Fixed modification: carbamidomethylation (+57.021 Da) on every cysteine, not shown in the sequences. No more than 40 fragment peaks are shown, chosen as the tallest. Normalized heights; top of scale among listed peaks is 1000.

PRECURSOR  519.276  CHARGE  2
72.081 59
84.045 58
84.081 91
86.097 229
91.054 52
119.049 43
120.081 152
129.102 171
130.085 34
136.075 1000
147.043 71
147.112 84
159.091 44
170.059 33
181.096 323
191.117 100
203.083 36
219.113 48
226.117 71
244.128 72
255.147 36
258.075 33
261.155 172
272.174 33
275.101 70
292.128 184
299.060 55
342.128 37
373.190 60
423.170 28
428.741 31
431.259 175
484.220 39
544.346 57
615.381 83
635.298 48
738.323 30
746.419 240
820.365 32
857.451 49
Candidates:
* YQMAIGLNK - 0.99
Intensity explained: 68%; Bond coverage: 6 of 8; Protein match: Large ribosomal subunit protein eL36 (MEDL_18049, A0A8S3R313); Precursor neutral mass: 1036.537 Da; Residues whose order the peaks leave open: Y1-Q2, G6-L7
Fragment ions: 147.11 = y1; 261.16 = y2; 431.26 = y4; 544.35 = y5; 615.38 = y6; 746.42 = y7; 292.13 = b2; 423.17 = b3; 129.10 = y1-H2O; 130.09 = y1-NH3; 244.13 = y2-NH3; 857.45 = y8-NH3; 275.10 = b2-NH3; 203.08 = MA internal; 373.19 = MAIG internal; 84.05 = imm(Q-NH3); 84.08 = imm(K-NH3); 86.10 = imm(L/I); 136.08 = imm(Y)

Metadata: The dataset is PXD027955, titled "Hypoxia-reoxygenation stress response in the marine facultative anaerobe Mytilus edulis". Origin (species): Mytilus edulis. Sample conditions: material: digestive gland mitochondria; extract: phosphoprotein enrichment; treatment: hypoxia-reoxygenation (10 min anoxia, 15 min reoxygenation). Enzymatic digestion was performed using trypsin. Spectra from Q Exactive.